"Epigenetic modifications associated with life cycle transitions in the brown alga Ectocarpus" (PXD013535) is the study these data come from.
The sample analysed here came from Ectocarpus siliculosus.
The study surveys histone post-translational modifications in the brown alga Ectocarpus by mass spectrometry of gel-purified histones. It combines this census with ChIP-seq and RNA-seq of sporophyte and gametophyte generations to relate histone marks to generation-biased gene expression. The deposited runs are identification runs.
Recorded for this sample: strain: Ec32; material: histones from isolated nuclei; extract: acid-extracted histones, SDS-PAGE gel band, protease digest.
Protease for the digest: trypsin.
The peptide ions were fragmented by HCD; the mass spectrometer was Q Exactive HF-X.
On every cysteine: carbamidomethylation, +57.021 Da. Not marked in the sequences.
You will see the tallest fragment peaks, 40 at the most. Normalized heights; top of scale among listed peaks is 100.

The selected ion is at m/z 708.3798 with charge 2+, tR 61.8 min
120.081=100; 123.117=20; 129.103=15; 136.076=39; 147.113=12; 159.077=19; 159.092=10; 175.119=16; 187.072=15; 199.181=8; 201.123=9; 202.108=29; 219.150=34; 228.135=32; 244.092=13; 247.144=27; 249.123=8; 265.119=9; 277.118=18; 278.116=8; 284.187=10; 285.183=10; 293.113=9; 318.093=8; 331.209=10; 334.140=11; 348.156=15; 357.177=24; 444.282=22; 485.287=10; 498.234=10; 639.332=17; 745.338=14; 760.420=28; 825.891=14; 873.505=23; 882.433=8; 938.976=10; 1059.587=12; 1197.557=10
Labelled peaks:
- 147.113: y1
- 444.282: y4
- 760.420: y7
- 873.505: y8
- 1059.587: y9
- 228.135: b2
- 357.177: b3
- 129.103: y1-18
- 159.092: W immonium
Candidate: INEWITNTPSLK [99%]
Mods: none
Precursor mass error: -0.4 ppm
Backbone bonds with an ion: 6 of 11
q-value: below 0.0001
Observed mass: 1414.745 Da
Probable co-eluting peptide: DAFEAVYESEDNLGNHGVR (3+, m/z 707.99): y1 175.119, b2 187.072, y3 331.209, b3 334.140, y6 639.332, y11 1197.557